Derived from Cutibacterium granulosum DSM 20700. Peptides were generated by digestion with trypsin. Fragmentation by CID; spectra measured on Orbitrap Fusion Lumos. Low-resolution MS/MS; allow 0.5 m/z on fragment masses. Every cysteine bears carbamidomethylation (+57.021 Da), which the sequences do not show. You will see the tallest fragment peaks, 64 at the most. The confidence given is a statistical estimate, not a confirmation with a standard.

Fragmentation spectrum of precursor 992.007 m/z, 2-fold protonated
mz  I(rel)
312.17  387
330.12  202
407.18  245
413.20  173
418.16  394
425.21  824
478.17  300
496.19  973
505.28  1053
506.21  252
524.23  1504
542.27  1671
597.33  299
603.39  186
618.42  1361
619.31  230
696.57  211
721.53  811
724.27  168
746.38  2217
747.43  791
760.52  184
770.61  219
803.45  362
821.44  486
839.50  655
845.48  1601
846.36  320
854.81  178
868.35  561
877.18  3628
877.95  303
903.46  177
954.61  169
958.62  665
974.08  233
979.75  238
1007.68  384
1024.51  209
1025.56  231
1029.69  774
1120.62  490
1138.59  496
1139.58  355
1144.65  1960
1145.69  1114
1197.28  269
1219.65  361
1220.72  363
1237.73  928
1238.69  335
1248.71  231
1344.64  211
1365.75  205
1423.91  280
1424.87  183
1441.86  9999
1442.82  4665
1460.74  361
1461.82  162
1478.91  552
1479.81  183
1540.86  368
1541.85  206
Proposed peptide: ETPDVPSIDALVQLSNER, high, 99%
PTMs: none | Molecular formula: C84H139N23O32 | Monoisotopic mass: 1981.9956 Da | Intensity explained: 86% | Species: Cutibacterium granulosum | Neutral mass: 1981.999 Da | Residues the ladder does not order: E1-T2, P3-D4, S7-I8, N16-R18
What each peak is:
418.16	y_3
425.21	b_4-H2O
505.28	y_4
506.21	y_4 isotope
524.23	b_5-H2O
542.27	b_5
618.42	y_5
619.31	y_5 isotope
721.53	y_13++
746.38	y_6
747.43	y_6 isotope
821.44	b_8-H2O
839.50	b_8
845.48	y_7
846.36	y_7 isotope
877.18	y_16++
958.62	y_8
1007.68	b_10-H2O
1025.56	b_10
1029.69	y_9
1120.62	b_11-H2O
1138.59	b_11
1139.58	b_11 isotope
1144.65	y_10
1145.69	y_10 isotope
1219.65	b_12-H2O
1237.73	b_12
1238.69	b_12 isotope
1344.64	y_12
1365.75	b_13
1423.91	y_13-H2O
1441.86	y_13
1442.82	y_13 isotope
1460.74	b_14-H2O
1478.91	b_14
1479.81	b_14 isotope
1540.86	y_14
1541.85	y_14 isotope